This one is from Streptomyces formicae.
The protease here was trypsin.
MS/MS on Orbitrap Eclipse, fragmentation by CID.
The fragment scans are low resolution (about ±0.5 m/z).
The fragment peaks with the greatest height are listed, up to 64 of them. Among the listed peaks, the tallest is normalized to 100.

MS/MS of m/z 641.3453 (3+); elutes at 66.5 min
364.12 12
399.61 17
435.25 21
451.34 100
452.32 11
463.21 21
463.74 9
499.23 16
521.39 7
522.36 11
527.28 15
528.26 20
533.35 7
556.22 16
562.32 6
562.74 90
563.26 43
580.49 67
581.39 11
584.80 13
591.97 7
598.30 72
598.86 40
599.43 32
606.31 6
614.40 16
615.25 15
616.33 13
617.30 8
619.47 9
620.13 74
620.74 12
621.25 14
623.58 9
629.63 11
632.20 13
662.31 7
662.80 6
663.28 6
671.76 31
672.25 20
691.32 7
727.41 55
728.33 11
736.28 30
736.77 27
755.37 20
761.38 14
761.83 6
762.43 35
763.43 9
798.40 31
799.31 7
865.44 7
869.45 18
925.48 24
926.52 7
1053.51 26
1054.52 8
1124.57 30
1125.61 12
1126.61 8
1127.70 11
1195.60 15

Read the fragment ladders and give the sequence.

Neutral mass 1921.014 Da (precursor m/z 641.3453, 3+).

Start at 19.018 (water plus a proton) and follow the y series from the C-terminus:
y1 451.34: +432.32 = K(+304.21)
y2 580.49: +129.15 = E
y3 727.41: +146.92 = possibly F, or M(+15.99)
y4 798.40: +70.99 = A
y5 869.45: +71.05 = A
From the last y ion to the intact peptide (MH+): 1052.57 = an unresolved gap

The b ladder begins at 1.007 (a proton) and is read from the N-terminus:
b2 533.35: +532.34 = a gap that could be D + L/I, or E + V, or M + P, or N + N, after taking off the terminal +304.21
b4 691.32: +157.97 = a gap that could be A + S, or G + T
b5 762.43: +71.11 = A
b6 925.48: +163.05 = Y
b7 1053.51: +128.03 = Q
b8 1124.57: +71.06 = A
b9 1195.60: +71.03 = A
The gap from the last b ion to the whole peptide (MH+, less water) is 708.41, which corresponds to an unresolved gap

The steps fix (532.34 Da)(157.97 Da)AYQAA(146.92 Da)EK(+304.21), where a mass stands for residues that they leave open.

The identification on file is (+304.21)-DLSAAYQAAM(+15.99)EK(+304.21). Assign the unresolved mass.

(+304.21)-DL weighs 532.318, for the gap of 532.34.
SA weighs 158.069, for the gap of 157.97.
M(+15.99) weighs 147.035, for the gap of 146.92.
The whole peptide comes to 1921.011 Da, against 1921.014 measured.

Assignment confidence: 0.99
Fragment assignments:
y5++: 435.25
y1: 451.34
y1 M+1: 452.32
b6++: 463.21
y6++: 499.23
b7++: 527.28
b2: 533.35
y2-H2O: 562.32
b8++: 562.74
y2: 580.49
y2 M+1: 581.39
b9++: 598.30
b10-H2O++: 662.80
b10++: 671.76
b4: 691.32
y3: 727.41
y3 M+1: 728.33
b11++: 736.28
b5: 762.43
b5 M+1: 763.43
y4: 798.40
y4 M+1: 799.31
y5: 869.45
b6: 925.48
b6 M+1: 926.52
b7: 1053.51
b7 M+1: 1054.52
b8: 1124.57
b8 M+1: 1125.61
b9: 1195.60